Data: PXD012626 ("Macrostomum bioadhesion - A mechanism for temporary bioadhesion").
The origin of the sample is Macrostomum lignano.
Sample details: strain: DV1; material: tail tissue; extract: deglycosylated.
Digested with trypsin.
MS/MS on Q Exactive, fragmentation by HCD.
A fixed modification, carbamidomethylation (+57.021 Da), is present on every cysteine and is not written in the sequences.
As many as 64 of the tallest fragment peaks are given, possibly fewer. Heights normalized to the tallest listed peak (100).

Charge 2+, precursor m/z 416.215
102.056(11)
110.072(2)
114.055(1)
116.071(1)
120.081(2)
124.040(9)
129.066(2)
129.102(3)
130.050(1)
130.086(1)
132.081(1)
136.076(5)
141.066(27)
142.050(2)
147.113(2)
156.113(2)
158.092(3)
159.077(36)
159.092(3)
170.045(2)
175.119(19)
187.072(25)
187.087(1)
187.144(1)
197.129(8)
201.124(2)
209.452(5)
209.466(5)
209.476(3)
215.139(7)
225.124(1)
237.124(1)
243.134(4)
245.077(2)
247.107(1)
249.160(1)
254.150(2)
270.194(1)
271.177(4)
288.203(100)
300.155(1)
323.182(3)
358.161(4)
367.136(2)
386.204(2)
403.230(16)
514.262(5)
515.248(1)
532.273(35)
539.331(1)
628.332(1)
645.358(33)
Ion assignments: 175.119 (y1 +R), 288.203 (y2 +I), 403.230 (y3 +D), 532.273 (y4 +E), 645.358 (y5 +I), 323.182 (y5 2+), 187.072 (b2 +GE), 300.155 (b3 +I), 158.092 (y1-NH3), 270.194 (y2-H2O), 271.177 (y2-NH3), 386.204 (y3-NH3), 514.262 (y4-H2O), 515.248 (y4-NH3), 628.332 (y5-NH3), 159.077 (a2), 215.139 (int. EI-CO), 225.124 (int. EI-H2O), 243.134 (int. EI), 245.077 (int. ED), 358.161 (int. IED), 102.056 (immonium E)
Ranked matches:
1. GEIEDIR (0.99)
Monoisotopic mass: 830.4134 Da | Bond coverage: 5 of 6 | Observed mass: 830.415 Da